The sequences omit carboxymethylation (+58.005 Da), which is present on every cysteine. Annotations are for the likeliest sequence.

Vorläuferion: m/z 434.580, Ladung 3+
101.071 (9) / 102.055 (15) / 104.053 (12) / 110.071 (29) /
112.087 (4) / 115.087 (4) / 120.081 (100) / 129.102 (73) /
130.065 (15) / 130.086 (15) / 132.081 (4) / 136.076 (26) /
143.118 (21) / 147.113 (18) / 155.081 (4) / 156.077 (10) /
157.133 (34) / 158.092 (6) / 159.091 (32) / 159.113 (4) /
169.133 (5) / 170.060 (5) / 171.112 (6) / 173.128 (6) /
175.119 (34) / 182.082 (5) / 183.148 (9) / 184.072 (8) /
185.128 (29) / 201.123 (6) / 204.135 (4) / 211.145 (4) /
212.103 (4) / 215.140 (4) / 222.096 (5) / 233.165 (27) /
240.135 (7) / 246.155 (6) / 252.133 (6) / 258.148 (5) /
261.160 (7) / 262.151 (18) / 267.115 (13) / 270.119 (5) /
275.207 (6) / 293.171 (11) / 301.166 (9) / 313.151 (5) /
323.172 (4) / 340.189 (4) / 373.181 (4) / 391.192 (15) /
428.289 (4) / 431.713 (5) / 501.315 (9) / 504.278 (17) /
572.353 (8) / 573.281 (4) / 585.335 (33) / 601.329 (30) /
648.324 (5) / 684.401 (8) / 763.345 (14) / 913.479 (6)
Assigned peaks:
* 175.119 = y1 +R
* 262.151 = y2 +S
* 391.192 = y3 +E
* 504.278 = y4 +L
* 601.329 = y5 +P
* 301.166 = y5(2+)
* 913.479 = y8 +PNT
* 261.160 = b2 +FL
* 158.092 = y1-NH3
* 373.181 = y3-H2O
* 233.165 = a2
* 313.151 = int(PNT)
* 340.189 = int(PLE)
* 102.055 = imm(E)
* 112.087 = imm(R-NH3)
* 120.081 = imm(F)
Possible sequences: {"FLKPNTPLESR": "99%"}
Chemical formula: C59H96N16O17 | Intensity explained: 35% | Bonds covered: 7 of 10 | Protein: ELMO domain containing 1 (ELMOD1, F7HGY0) | Residues: 170-180 | Measured neutral mass: 1300.718 Da | Order not shown by the fragments: F1-L2, P4-T6

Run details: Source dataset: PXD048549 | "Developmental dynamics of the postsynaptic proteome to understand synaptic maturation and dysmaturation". The study's record names Callithrix jacchus and Mus musculus. Postsynaptic density purified by differential and sucrose gradient centrifugation; reduction, carboxymethylation, desalting, trypsin digestion; nano-LC C18 250 min gradient on Q Exactive HF-X, positive mode, top-10 data-dependent acquisition, label-free quantification. Experimental condition: health: normal; time: adult; extract: postsynaptic density fraction. Protease for the digest: trypsin. Instrument: Q Exactive HF-X, HCD.